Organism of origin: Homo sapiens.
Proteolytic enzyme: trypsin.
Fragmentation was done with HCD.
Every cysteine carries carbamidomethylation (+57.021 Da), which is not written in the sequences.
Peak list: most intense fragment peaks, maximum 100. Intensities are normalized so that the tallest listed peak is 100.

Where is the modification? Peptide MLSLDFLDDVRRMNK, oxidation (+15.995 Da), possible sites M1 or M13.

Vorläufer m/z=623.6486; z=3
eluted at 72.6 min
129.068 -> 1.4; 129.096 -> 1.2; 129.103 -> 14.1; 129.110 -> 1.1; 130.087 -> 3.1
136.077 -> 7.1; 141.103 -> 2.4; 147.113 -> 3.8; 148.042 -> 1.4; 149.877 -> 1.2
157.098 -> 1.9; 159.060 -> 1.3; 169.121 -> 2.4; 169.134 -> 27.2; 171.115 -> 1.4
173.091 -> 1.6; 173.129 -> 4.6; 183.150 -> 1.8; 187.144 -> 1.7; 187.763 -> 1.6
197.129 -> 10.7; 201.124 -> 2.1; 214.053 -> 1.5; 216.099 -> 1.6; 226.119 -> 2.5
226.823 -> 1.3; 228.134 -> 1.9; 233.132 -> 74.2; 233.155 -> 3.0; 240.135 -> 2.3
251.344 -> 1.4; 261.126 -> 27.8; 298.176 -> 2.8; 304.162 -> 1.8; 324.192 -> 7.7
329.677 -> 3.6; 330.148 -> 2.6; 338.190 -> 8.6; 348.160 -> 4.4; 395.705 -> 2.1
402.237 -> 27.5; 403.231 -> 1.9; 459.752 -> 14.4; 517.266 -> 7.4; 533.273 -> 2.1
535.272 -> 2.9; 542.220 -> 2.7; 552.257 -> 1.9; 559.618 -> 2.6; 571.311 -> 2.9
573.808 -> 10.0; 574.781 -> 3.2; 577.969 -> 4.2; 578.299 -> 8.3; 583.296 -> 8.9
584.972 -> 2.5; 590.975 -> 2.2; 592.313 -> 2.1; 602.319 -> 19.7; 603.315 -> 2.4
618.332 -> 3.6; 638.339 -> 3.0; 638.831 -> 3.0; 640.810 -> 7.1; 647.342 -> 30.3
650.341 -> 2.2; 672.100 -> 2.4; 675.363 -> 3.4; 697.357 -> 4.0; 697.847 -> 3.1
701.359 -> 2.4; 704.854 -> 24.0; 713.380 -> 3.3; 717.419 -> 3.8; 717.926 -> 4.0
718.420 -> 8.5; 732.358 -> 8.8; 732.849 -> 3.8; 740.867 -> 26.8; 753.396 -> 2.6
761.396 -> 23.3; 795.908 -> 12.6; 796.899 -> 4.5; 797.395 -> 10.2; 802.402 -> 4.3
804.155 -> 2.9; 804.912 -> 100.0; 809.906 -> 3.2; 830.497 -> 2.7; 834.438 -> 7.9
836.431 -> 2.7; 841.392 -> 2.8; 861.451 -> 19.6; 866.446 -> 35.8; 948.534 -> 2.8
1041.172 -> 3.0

The ion evidence from b2 at 261.126, y6^2 at 402.237 and y10^2 at 647.342 matches a modified M1 and not a modification on M13. M1 is the modified position, so the peptide reads M(ox)LSLDFLDDVRRMNK.

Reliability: almost certain
Peak labels: 233.132 (a2), 647.342 (y10^2), 261.126 (b2), 402.237 (y6^2), 704.854 (y11^2), 761.396 (y12^2), 602.319 (p-64^3), 861.451 (y14^2), 459.752 (y7^2), 129.103 (y1-18), 197.129 (b2-64), 573.808 (y9^2), 517.266 (y8^2), 173.129 (int. LS-28), 348.160 (b3), 147.113 (y1), 130.087 (y1-17), 638.339 (y10-18^2), 638.831 (y10-17^2), 836.431 (b7), 330.148 (b3-18), 201.124 (int. LS)